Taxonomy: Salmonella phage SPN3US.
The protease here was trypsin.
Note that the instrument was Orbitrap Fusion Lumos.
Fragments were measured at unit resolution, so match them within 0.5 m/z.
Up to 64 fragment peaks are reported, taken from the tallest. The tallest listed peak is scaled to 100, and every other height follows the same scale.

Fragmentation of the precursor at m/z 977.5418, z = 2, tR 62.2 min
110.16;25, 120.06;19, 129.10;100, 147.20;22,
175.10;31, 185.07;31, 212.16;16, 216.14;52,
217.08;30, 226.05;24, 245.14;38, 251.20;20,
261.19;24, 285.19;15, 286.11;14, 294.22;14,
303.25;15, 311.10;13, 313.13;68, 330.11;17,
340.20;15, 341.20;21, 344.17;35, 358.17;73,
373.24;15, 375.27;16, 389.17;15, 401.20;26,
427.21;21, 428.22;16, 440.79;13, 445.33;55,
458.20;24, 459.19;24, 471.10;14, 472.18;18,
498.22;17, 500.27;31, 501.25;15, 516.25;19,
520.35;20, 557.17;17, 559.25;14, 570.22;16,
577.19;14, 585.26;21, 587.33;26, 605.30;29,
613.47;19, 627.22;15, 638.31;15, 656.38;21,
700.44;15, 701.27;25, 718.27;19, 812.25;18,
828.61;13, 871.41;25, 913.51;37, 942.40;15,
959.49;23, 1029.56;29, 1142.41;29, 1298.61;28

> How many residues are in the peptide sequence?
It contains 20 residues.

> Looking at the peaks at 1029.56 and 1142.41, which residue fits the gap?
A difference of 112.85 is observed; it matches leucine or isoleucine (L/I), residue mass 113.08.

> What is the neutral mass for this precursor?
That works out to 1953.069 Da: (m/z − 1.00728) × 2.

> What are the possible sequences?
PSKPFVGVLSAGINAASPNK
Estimated probability: 0.99
Next best: nothing close

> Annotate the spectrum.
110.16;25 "?", 120.06;19 "F immonium", 129.10;100 "y1-H2O", 147.20;22 "y1",
175.10;31 "?", 185.07;31 "b2", 212.16;16 "?", 216.14;52 "?",
217.08;30 "?", 226.05;24 "?", 245.14;38 "?", 251.20;20 "?",
261.19;24 "y2", 285.19;15 "a3", 286.11;14 "?", 294.22;14 "?",
303.25;15 "?", 311.10;13 "?", 313.13;68 "b3", 330.11;17 "?",
340.20;15 "y3-H2O", 341.20;21 "y3-NH3", 344.17;35 "?", 358.17;73 "y3",
373.24;15 "?", 375.27;16 "?", 389.17;15 "?", 401.20;26 "?",
427.21;21 "y4-H2O", 428.22;16 "?", 440.79;13 "?", 445.33;55 "y4",
458.20;24 "?", 459.19;24 "?", 471.10;14 "?", 472.18;18 "?",
498.22;17 "?", 500.27;31 "?", 501.25;15 "?", 516.25;19 "y5",
520.35;20 "?", 557.17;17 "b5", 559.25;14 "?", 570.22;16 "y6-NH3",
577.19;14 "?", 585.26;21 "?", 587.33;26 "y6", 605.30;29 "?",
613.47;19 "?", 627.22;15 "?", 638.31;15 "b6-H2O", 656.38;21 "b6",
700.44;15 "?", 701.27;25 "y7", 718.27;19 "?", 812.25;18 "b8",
828.61;13 "?", 871.41;25 "y9", 913.51;37 "?", 942.40;15 "y10",
959.49;23 "?", 1029.56;29 "y11", 1142.41;29 "y12", 1298.61;28 "y14"